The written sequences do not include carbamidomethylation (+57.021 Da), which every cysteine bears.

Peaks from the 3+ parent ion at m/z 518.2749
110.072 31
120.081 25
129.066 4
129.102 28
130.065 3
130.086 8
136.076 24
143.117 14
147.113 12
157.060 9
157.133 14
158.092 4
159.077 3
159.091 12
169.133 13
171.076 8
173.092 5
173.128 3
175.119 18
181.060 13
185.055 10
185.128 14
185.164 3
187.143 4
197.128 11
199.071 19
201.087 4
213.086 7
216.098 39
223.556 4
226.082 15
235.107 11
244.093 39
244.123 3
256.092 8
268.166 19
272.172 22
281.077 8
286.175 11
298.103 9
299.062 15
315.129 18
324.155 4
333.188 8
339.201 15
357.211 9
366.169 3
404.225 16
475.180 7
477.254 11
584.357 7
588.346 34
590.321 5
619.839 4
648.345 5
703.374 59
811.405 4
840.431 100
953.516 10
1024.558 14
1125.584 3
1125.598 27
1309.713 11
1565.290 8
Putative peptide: NEALTAIHDALAASR, firm
Chemical formula: C65H109N21O23 | Calculated mass: 1551.8005 Da | Mass error: +1.5 ppm | Intensity explained: 59% | Precursor neutral mass: 1551.803 Da | Order not shown by the fragments: N1-E2, A10-L11, A13-S14
Annotation:
110.072 31 imm. H
120.081 25 ?
129.066 4 ?
129.102 28 ?
130.065 3 ?
130.086 8 ?
136.076 24 ?
143.117 14 ?
147.113 12 ?
157.060 9 ?
157.133 14 AL-CO internal
158.092 4 y(1)-NH3
159.077 3 AS internal
159.091 12 ?
169.133 13 ?
171.076 8 ?
173.092 5 TA internal
173.128 3 ?
175.119 18 y(1)
181.060 13 ?
185.055 10 ?
185.128 14 AL internal
185.164 3 ?
187.143 4 ?
197.128 11 ?
199.071 19 ?
201.087 4 EA internal
213.086 7 ?
216.098 39 a(2)
223.556 4 ?
226.082 15 b(2)-H2O
235.107 11 ?
244.093 39 b(2)
244.123 3 ?
256.092 8 ?
268.166 19 ALT-H2O internal
272.172 22 ?
281.077 8 ?
286.175 11 ALT internal
298.103 9 b(3)-NH3
299.062 15 ?
315.129 18 b(3)
324.155 4 ?
333.188 8 y(3)
339.201 15 ?
357.211 9 ALTA internal
366.169 3 ?
404.225 16 y(4)
475.180 7 ?
477.254 11 ?
584.357 7 ?
588.346 34 y(6)
590.321 5 ?
619.839 4 y(12)²⁺
648.345 5 ?
703.374 59 y(7)
811.405 4 ?
840.431 100 y(8)
953.516 10 y(9)
1024.558 14 y(10)
1125.584 3 ?
1125.598 27 y(11)
1309.713 11 y(13)
1565.290 8 ?

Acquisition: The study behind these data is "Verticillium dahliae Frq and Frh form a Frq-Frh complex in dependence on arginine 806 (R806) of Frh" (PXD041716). The sample was prepared from Verticillium dahliae JR2. Sample details: strain: JR2; material: mycelium; medium: simulated xylem medium; time: 2 days; extract: GFP pull-down eluate. Peptides were generated by digestion with trypsin. Recorded on Q Exactive HF. Charge deconvolution was applied to those fragments whose charge was readable.